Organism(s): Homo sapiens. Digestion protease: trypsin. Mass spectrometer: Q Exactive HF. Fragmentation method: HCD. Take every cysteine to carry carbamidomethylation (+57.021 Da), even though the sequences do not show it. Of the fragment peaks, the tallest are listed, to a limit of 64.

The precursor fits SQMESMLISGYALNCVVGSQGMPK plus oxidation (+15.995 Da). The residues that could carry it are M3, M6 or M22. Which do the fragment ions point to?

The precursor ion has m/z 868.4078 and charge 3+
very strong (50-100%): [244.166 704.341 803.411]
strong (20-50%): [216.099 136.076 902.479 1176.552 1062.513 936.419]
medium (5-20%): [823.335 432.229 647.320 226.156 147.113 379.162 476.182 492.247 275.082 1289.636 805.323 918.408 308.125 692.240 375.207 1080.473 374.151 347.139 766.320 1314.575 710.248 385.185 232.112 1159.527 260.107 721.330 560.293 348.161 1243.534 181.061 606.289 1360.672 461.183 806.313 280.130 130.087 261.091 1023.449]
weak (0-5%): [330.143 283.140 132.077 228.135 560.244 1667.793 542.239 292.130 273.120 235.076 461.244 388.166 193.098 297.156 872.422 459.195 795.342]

What is seen for b3 at 347.139 and b4 at 476.182 fits M6 and does not fit M3. Take y7 at 704.341, y8 at 803.411 and y9 at 902.479: this evidence fits M6 and not M22. The modification is placed on M6, which gives SQMESM(ox)LISGYALNCVVGSQGMPK.

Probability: 0.99
Matched peaks: 130.087 (y1-NH3), 136.076 (immonium Y), 147.113 (y1), 216.099 (b2), 226.156 (y2-H2O), 228.135 (internal-LN), 232.112 (internal-QM-CO), 235.076 (internal-SM(ox)), 244.166 (y2), 260.107 (internal-QM), 261.091 (internal-ME), 273.120 (internal-GSQ), 275.082 (internal-NC), 292.130 (internal-GYA), 308.125 (internal-SGY), 330.143 (internal-GSQG), 347.139 (b3), 348.161 (internal-SM(ox)L), 374.151 (internal-NCV), 375.207 (y3), 379.162 (internal-SGYA), 388.166 (internal-LNC), 432.229 (y4), 461.244 (internal-SM(ox)LI), 476.182 (b4), 560.293 (y5), 647.320 (y6), 692.240 (b6-H2O), 704.341 (y7), 710.248 (b6), 795.342 (a7), 803.411 (y8), 805.323 (b7-H2O), 806.313 (b7-NH3), 823.335 (b7), 872.422 (b8-CH4SO), 902.479 (y9), 918.408 (b8-H2O), 936.419 (b8), 1023.449 (b9), 1062.513 (y10), 1080.473 (b10), 1159.527 (y11-NH3), 1176.552 (y11), 1243.534 (b11), 1289.636 (y12), 1314.575 (b12), 1360.672 (y13), 1667.793 (y16)